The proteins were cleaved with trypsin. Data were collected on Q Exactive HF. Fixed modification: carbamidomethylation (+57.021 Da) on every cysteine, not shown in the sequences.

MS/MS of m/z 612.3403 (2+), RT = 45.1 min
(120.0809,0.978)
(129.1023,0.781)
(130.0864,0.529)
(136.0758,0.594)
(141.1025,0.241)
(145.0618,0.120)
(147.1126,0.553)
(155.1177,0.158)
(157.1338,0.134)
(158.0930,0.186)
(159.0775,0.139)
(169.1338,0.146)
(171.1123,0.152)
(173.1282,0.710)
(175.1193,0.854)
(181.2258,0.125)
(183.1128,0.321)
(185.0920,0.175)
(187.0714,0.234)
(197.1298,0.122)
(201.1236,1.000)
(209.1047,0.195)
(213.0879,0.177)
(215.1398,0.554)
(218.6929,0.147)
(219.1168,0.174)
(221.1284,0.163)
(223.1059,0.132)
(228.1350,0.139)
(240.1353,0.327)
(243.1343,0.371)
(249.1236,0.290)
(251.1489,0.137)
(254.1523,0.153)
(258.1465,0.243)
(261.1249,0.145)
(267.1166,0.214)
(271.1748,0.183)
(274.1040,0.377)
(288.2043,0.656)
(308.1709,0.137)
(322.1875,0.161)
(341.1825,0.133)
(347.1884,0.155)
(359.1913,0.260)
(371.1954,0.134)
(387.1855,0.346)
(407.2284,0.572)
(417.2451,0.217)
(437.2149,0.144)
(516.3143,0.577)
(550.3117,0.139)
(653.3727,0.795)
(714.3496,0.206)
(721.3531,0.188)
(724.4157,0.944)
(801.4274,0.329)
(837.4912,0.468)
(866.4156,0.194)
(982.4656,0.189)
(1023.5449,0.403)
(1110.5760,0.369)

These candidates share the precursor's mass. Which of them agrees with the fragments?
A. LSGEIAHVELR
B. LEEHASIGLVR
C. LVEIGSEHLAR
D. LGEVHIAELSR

It's A: LSGEIAHVELR. b and y ions matched in the spectrum: 12 for A, 3 for B, 2 for C and 3 for D.

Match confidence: 99%
Assignments: internal SG (145.06); y1-NH3 (158.09); internal GE-CO (159.08); a2 (173.13); y1 (175.12); b2-H2O (183.11); internal GE (187.07); b2 (201.12); internal AH (209.10); internal EI-CO (215.14); b3-H2O (240.14); internal EI (243.13); b3 (258.15); y2-NH3 (271.17); internal SGE (274.10); y2 (288.20); internal AHV (308.17); internal IAH (322.19); a4 (359.19); internal GEIA (371.20); b4 (387.19); y3 (417.25); internal AHVE (437.21); y4 (516.31); y5 (653.37); y6 (724.42); y7 (837.49); y9 (1023.54); y10 (1110.58)